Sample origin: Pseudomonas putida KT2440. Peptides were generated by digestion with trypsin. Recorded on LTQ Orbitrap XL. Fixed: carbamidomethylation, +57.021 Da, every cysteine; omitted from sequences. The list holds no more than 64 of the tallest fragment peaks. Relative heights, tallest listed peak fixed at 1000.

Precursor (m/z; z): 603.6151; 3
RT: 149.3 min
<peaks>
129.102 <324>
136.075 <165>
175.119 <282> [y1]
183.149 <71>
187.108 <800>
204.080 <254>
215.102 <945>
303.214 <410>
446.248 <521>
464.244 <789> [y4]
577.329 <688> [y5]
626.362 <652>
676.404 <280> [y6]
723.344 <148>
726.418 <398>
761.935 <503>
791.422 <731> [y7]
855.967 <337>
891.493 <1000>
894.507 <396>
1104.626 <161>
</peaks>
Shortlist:
1) TDMGGENAEIDVLTSTR (0.90)
Modifications: none; Error: -1.3 ppm; Explained intensity: 28%; From protein: Oxidoreductase, short chain dehydrogenase/reductase family (PP_0592, Q88QA2); Location: 185-201; Protein's organism: Pseudomonas putida; Observed mass: 1807.823 Da; Order taken from the database: T1-I10, T14-T16